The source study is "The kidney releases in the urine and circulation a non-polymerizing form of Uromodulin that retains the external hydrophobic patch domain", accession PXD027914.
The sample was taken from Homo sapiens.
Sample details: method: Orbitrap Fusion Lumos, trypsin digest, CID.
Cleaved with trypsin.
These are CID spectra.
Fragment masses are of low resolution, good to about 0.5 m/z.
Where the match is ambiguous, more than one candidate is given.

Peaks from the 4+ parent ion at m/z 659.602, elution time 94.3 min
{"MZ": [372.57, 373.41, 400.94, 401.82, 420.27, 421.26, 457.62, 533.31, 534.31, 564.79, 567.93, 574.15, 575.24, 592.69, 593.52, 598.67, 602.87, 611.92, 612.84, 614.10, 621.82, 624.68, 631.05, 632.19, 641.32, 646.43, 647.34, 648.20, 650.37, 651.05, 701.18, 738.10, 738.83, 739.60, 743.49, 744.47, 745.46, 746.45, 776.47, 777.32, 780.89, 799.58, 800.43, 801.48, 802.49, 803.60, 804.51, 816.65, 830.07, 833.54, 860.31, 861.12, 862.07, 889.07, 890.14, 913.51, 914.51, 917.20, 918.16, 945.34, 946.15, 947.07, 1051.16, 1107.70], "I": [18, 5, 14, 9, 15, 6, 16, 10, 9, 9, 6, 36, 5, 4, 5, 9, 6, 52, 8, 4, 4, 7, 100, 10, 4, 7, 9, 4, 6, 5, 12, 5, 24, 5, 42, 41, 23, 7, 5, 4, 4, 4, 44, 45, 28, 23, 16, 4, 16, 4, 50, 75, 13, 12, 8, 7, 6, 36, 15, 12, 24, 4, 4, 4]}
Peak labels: 457.62 b(9)++; 650.37 y(5); 801.48 b(8); 802.49 b(8) isotope; 861.12 y(15)++; 917.20 y(16)++; 946.15 y(17)++
Call: TARATNEGLSLM[+15.9949]LIGPEDVIN[+0.9840]FKK isolated at M+1
Estimated probability: 0.75
Precursor neutral mass: 2634.379 Da (M+1 peak)